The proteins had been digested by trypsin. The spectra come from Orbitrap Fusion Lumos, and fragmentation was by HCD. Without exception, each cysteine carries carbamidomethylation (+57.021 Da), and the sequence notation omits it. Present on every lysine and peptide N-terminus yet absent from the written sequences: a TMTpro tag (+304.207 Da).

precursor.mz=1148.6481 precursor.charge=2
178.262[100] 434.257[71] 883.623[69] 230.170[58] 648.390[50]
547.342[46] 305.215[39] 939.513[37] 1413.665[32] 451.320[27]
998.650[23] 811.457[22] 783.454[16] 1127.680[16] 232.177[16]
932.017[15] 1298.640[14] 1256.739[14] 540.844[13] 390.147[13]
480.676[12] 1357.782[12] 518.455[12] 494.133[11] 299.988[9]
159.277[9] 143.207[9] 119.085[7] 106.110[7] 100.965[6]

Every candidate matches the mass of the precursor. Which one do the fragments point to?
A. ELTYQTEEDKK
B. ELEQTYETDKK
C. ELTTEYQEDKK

A; ELTYQTEEDKK.

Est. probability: 99%
Identified fragments: tag ion 305.215, b1 434.257, y1 451.320, b2 547.342, b3 648.390, a4 783.454, b4 811.457, y2 883.623, y10(2+) 932.017, b5 939.513, y3 998.650, y5 1256.739, b8 1298.640, y6 1357.782, b9 1413.665